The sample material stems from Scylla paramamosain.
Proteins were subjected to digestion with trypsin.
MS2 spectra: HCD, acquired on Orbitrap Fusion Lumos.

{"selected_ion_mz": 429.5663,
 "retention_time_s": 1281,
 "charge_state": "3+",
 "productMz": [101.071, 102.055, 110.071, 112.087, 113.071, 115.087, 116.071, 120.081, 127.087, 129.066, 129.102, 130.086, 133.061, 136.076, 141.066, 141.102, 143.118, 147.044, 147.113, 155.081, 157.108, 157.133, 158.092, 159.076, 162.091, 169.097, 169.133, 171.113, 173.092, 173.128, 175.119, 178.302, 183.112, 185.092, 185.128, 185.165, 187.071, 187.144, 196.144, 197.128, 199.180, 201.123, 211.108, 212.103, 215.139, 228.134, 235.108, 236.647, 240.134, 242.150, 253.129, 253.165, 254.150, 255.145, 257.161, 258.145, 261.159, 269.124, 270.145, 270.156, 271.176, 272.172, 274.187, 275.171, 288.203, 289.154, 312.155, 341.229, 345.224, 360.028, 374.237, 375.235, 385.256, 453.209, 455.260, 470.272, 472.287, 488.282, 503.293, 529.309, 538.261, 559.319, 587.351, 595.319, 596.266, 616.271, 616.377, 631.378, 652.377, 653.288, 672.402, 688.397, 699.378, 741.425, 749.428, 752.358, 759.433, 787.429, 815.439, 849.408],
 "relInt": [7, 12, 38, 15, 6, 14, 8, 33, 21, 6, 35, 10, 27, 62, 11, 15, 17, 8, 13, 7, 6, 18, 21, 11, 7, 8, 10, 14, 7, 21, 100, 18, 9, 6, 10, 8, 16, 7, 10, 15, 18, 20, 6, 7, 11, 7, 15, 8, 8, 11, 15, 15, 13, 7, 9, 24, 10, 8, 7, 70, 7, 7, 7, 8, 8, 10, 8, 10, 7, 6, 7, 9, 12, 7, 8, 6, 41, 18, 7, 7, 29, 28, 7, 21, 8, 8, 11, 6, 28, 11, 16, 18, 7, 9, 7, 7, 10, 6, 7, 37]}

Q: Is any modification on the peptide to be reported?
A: None.

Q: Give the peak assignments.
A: {"y1": 175.119, "Y immonium": 136.076, "y7": 849.408, "y4": 538.261, "y10++": 595.319, "y1-NH3": 158.092, "R-NH3 immonium": 112.087, "a2": 141.102, "E immonium": 102.055, "y5": 653.288, "internal ALR": 341.229, "internal PVD": 312.155, "b2": 169.097, "b7": 749.428, "y6": 752.358, "y1-H2O": 157.108}

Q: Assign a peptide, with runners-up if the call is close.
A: PALRPVDYAER (almost certain)

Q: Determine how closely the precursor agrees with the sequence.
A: Theory gives m/z 429.5666; the error is then -0.6 ppm.

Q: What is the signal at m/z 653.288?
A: The peak at m/z 653.288 is assigned to y5, which represents the last 5 residues (DYAER), charge 1+.

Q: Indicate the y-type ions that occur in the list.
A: y1, y4, y5, y6, y7 and y10.

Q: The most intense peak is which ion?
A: The ion y1 gives the peak at m/z 175.119; it corresponds to the last residue (R), charge 1+.